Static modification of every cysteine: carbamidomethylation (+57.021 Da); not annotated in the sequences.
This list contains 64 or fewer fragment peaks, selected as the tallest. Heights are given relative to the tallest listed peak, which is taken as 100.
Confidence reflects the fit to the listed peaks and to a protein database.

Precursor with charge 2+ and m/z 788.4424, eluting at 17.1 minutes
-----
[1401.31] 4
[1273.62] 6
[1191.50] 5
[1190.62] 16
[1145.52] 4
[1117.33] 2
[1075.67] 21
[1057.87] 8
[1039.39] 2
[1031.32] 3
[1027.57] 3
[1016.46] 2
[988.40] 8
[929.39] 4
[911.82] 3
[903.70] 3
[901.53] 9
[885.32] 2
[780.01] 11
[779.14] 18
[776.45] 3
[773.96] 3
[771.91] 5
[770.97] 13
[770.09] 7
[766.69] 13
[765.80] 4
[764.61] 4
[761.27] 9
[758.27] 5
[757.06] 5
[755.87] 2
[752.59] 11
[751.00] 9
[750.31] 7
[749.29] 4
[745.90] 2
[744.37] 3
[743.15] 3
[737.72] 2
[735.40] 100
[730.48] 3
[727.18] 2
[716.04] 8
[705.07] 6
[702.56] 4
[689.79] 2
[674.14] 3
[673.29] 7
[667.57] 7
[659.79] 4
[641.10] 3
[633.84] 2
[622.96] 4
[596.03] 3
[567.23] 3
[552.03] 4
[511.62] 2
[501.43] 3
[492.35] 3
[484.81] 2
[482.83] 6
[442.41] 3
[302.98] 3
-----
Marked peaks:
mz,ion
673.29,y5
901.53,y7
1075.67,y9
1190.62,y10
659.79,y11++
1145.52,b11
1273.62,b12
885.32,b9-H2O
779.14,precursor-H2O++
674.14,y5 isotope
1191.50,y10 isotope
Rank 1: SGLKDSSVEELKKR
Chance of being right: 0.99
Mass error: +4.7 ppm
Protein match: RNA polymerase II-associated protein 3 (RPAP3, Q9H6T3)
Residues: 649-662
Taxon: Homo sapiens
Precursor neutral mass: 1574.870 Da
Order taken from the database: S1-L3, V8-E9, E10-L11, K13-R14

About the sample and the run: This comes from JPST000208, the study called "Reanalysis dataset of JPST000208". Sample origin: Homo sapiens. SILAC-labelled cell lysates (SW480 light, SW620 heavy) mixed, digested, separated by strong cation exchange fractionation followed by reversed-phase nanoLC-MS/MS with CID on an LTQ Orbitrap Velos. Conditions of this sample: material: cultured cells; health: colorectal cancer; mixed cell lines: SW480 (non-metastatic) and SW620 (metastatic). Protease used: trypsin. Acquisition instrument: LTQ Orbitrap Velos. The fragment scans are low resolution (about ±0.5 m/z).